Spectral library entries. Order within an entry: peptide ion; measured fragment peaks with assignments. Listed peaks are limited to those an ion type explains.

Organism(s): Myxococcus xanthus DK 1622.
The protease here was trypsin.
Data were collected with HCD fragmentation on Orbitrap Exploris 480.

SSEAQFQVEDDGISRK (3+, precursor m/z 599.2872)
276.135 32 QF internal
280.680 7 y(5)++
286.103 49 b(3)-H2O
288.120 7 SEA internal
304.114 18 b(3)
311.135 23 EAQ-H2O internal
329.145 11 EAQ internal
338.190 11 y(6)++
347.170 7 AQF internal
357.141 7 b(4)-H2O
375.152 15 b(4)
375.206 6 FQV internal
390.247 15 y(3)
395.706 9 y(7)++
404.194 8 QFQ internal
451.220 8 y(8)-H2O++
460.230 13 y(8)++
475.234 6 AQFQ internal
503.210 7 b(5)
509.762 23 y(9)++
560.353 34 y(5)
564.784 14 y(10)-H2O++
565.280 27 y(10)-NH3++
573.792 22 y(10)++
593.283 11 parent-H2O+++
647.325 92 y(11)++
675.378 31 y(6)
702.348 23 y(12)-H2O++
702.844 44 y(12)-NH3++
711.356 41 y(12)++
746.874 100 y(13)++
790.407 34 y(7)
802.388 25 y(14)-H2O++
811.394 67 y(14)++
854.913 15 y(15)++
901.432 8 y(8)-H2O
919.448 64 y(8)
1018.516 50 y(9)
1146.572 26 y(10)
1293.643 27 y(11)
Certainty: 99%